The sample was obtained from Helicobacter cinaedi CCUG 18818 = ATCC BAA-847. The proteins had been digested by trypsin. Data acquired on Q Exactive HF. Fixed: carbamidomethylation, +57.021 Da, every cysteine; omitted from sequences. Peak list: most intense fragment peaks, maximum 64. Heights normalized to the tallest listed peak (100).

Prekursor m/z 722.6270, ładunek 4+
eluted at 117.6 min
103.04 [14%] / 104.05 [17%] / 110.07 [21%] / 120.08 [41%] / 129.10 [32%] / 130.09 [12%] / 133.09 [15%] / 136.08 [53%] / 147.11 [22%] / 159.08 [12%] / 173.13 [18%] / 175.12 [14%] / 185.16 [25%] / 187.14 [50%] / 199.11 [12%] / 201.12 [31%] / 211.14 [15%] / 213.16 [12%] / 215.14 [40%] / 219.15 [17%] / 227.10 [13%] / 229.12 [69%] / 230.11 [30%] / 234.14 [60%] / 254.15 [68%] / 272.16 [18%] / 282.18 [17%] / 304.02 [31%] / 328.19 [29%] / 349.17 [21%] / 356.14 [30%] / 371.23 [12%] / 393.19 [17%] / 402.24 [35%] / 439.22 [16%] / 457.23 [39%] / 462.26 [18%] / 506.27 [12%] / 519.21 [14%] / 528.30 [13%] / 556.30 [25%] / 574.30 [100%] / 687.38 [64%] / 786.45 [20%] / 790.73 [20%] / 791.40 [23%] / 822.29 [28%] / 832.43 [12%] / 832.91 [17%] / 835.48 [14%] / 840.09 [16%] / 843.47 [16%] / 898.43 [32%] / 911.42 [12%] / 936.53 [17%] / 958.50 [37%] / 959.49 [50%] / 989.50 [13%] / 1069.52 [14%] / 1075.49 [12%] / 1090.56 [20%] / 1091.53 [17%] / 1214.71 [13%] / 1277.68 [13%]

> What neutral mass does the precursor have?
Take the m/z, subtract 1.00728, multiply what remains by 4, and you get 2886.479 Da.

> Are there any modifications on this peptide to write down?
No, none.

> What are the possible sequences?
ASIVFPSAHINSPASMFGHTFLLLDSK (prob. 0.99)

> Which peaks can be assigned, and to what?
104.05	imm(M)
110.07	imm(H)
120.08	imm(F)
129.10	y1-H2O
130.09	y1-NH3
147.11	y1
159.08	b2
234.14	y2
254.15	b3-H2O
272.16	b3
349.17	y3
371.23	b4
393.19	internal PSAH
462.26	y4
506.27	internal PSAHI
528.30	y9-H2O++
790.73	y22+++
832.43	y15++
835.48	y7
936.53	y8
989.50	y18++
1091.53	b21-H2O++
1277.68	y11
Further peaks fit a co-eluting peptide: VEVEVPEEYMGDVIGDLNR, charge 3, m/z 721.68; its peaks: y1 175.12, b2 229.12, b3 328.19, y3 402.24, b4 457.23, b5 556.30, y5 574.30, y6 687.38, y7 786.45, y9 958.50